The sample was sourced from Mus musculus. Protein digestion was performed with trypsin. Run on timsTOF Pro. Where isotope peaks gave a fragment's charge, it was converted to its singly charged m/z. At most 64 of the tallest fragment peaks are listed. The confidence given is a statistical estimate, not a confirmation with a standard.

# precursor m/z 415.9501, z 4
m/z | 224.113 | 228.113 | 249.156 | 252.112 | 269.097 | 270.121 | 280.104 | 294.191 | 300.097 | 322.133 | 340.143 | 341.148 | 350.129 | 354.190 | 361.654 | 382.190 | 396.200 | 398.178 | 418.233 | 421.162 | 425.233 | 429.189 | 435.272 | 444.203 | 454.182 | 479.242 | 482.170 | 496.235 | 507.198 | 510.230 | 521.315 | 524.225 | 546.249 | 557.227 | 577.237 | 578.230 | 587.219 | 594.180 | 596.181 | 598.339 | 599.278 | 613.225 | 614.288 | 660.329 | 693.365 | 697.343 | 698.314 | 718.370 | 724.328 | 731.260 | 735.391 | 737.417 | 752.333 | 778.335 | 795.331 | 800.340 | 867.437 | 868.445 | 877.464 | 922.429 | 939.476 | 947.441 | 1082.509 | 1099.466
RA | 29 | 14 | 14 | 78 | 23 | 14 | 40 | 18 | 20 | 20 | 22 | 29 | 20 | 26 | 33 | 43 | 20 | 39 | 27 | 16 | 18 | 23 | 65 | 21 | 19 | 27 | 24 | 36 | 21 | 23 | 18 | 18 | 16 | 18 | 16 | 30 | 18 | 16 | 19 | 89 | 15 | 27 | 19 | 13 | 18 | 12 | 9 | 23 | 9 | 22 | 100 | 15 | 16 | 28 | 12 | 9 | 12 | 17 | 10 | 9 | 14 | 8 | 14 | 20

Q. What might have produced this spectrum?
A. PMIHNMAMHYLFR - 0.99

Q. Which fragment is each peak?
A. 435.272 y3+; 598.339 y4+; 735.391 y5+; 479.242 b4+; 724.328 b6+; 398.178 b7++; 496.235 b12+++; 718.370 y5-NH3+; 778.335 b7-NH3+; 340.143 int(AMH); 382.190 int(MIH)

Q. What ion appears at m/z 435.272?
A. The peak at m/z 435.272 is assigned to y3+, which represents the last 3 residues (LFR), charge 1+.

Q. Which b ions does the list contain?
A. b4, b6, b7 and b12.

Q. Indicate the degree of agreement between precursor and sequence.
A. From the calculated m/z, 415.9532, an error of -7.4 ppm follows.